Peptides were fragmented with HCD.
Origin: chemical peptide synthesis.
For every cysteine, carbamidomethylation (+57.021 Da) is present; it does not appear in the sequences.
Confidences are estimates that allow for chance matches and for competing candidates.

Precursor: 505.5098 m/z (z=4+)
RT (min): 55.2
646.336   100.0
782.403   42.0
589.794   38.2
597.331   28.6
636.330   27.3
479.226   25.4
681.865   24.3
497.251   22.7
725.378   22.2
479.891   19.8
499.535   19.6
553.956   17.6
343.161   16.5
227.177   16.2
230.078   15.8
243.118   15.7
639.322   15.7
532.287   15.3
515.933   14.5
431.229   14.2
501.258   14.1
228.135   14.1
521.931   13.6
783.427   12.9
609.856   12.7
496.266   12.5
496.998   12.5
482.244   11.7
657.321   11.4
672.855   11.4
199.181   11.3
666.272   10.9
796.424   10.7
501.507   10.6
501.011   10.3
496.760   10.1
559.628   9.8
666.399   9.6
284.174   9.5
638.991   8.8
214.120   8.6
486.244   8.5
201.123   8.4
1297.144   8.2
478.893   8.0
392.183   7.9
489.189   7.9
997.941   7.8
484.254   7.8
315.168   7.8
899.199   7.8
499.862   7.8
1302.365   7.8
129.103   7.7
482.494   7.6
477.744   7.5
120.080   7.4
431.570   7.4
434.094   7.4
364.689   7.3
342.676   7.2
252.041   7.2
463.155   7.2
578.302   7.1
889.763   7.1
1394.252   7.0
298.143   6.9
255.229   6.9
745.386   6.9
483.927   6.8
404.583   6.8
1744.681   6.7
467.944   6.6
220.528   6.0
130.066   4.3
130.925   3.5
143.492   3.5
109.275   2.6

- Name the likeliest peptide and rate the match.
  1. NDLLNSALDIKEFFDHK | 99%

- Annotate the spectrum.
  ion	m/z
imm. F	120.08
y1-H2O	129.10
int LL-CO	199.18
int LL	227.18
int LN	228.14
b2	230.08
y2	284.17
a3	315.17
b3	343.16
y10^3	431.23
y12^3	483.93
precursor-H2O^4	501.01
precursor-NH3^4	501.26
precursor-NH3^4 13C	501.51
y13^3	521.93
y8^2	532.29
y14^3	559.63
y9^2	589.79
y15^3	597.33
b6-H2O	639.32
y10^2	646.34
b6	657.32
y11-H2O^2	672.86
y11^2	681.87
y12^2	725.38
y13^2	782.40

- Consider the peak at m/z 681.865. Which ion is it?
  The signal at m/z 681.865 corresponds to y11^2, namely the last 11 residues (ALDIKEFFDHK), charge 2+.